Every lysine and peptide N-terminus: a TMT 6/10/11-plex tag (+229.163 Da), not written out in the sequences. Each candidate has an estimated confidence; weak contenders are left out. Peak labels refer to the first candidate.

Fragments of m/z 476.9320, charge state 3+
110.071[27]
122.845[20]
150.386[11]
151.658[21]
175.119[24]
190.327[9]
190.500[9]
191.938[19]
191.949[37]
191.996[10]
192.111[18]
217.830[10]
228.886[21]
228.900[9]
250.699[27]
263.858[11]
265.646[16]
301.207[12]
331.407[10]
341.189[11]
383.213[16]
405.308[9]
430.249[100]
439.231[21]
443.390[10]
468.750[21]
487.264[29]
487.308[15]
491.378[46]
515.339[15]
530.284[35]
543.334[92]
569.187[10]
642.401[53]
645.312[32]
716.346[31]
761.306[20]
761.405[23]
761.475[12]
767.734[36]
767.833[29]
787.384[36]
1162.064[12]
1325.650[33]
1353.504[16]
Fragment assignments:
ion	m/z
y1 +R	175.119
y3 +HA	383.213
y3++	192.111
y4 +F	530.284
y4++	265.646
y5 +D	645.312
y6 +A	716.346
y7 +A	787.384
b1 +A	301.207
b2 +E	430.249
b3 +I	543.334
b4 +V	642.401
a3	515.339
imm H	110.071
ID: AEIVAADFHAR
Probability correct: 99%
Modified residues: only the fixed ones | Elemental formula: C61[13C]4H102N17[15N]O18 | Share of listed intensity explained: 47% | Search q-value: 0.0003 | From protein: tRNA pseudouridine synthase A (truA, A0AAX0JYZ0) | Location: 93-103 | Protein's organism: Lacticaseibacillus rhamnosus | Residues whose order the peaks leave open: H9-A10

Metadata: Sample source (organism): Lacticaseibacillus rhamnosus. The sample: strain: BS-Pro-8 (KCTC 15876BP); material: bacterial vesicles (extracellular vesicles and cell-derived vesicles, pooled); method: TMT 6-plex, nano-LC C18, Orbitrap Exploris 480; tmt channels: extracellular vesicles and cell-derived vesicles. Peptides were produced with trypsin as the protease. Fragmentation was carried out by HCD.